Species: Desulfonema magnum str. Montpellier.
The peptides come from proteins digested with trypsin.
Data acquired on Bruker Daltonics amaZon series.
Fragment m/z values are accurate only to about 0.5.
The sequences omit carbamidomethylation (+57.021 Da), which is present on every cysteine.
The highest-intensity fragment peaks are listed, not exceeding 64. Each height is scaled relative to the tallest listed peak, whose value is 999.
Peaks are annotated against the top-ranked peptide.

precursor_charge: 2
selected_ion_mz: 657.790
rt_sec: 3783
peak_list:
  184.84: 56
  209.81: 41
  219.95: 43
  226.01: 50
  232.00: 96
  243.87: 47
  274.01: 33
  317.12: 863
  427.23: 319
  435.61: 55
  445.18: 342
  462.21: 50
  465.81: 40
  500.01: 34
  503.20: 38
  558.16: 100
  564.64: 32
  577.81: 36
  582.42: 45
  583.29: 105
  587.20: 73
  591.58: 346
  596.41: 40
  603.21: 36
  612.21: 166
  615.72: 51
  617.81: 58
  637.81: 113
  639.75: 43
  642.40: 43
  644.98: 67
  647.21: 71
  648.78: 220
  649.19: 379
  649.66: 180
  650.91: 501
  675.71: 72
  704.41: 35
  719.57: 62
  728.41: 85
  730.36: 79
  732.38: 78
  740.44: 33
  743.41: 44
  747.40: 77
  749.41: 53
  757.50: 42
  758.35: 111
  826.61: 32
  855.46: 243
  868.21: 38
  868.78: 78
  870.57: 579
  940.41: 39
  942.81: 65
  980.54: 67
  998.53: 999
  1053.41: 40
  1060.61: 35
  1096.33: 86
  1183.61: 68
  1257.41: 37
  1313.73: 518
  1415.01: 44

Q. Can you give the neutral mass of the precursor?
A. From (m/z − 1.00728) × 2 we get 1313.565 Da.

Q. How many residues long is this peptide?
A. Number of residues: 12.

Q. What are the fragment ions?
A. y2 = 219.95 | y3 = 317.12 | y4 = 445.18 | y5 = 558.16 | y7 = 728.41 | b5 = 587.20 | b8 = 870.57 | b9 = 998.53 | y11-NH3 = 1183.61 | b9-H2O = 980.54 | parent-H2O^2 = 649.19

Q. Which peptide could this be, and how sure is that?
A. NDGHYGLIQPSN
Assignment confidence: high, 99%
Other possibilities: -

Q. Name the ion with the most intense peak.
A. mz=998.53; ion=b9; description=the first 9 residues (NDGHYGLIQ), charge 1+

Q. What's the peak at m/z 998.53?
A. The ion b9 accounts for m/z 998.53: the first 9 residues (NDGHYGLIQ), charge 1+.